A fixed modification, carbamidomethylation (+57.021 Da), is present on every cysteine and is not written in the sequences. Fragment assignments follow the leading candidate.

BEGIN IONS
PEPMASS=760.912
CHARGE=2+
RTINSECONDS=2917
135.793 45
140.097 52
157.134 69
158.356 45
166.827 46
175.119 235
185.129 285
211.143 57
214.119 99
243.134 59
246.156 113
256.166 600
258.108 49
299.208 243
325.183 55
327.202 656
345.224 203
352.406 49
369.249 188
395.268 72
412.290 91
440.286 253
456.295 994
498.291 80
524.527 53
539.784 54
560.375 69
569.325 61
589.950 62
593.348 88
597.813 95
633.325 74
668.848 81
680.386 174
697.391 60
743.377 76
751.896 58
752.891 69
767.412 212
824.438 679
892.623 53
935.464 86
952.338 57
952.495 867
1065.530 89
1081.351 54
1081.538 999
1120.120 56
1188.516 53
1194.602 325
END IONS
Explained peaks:
157.13: a_2
175.12: y_1
185.13: b_2
211.14: int PL
214.12: int AAA
243.13: int LE
246.16: y_2
256.17: b_3
258.11: int EQ
299.21: a_4
327.20: b_4
412.29: a_5
440.29: b_5
456.30: y_4
569.33: b_6
593.35: y_5
597.81: y_11²⁺
633.33: y_12²⁺
668.85: y_13²⁺
680.39: y_6
697.39: b_7
751.90: precursor-H2O²⁺
767.41: y_7
824.44: y_8
935.46: y_9-NH3
952.50: y_9
1065.53: b_11
1081.54: y_10
1194.60: y_11
Best match: LAAALEQGSSHPLAR - 0.99
Cleavages seen: 12 of 14; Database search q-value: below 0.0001; Protein match: Copper-exporting P-type ATPase (copA, Q8XD24)

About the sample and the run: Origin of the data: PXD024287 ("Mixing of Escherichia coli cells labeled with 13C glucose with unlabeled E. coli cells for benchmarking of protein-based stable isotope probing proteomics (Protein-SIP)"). Organism: Escherichia coli. Benchmark for protein-based stable isotope probing (Protein-SIP) algorithms. Escherichia coli was grown to near-complete labeling on M9 glucose in which 1% or 10% of the glucose was single-carbon (13C2) or fully labeled (13C1-6) 13C glucose, in triplicate cultures. Labeled cells were then mixed with unlabeled cells at fixed ratios (50% to 99% unlabeled) to test quantification of partial labeling. The proteins had been digested by trypsin. Fragmentation by HCD; spectra measured on Q Exactive Plus.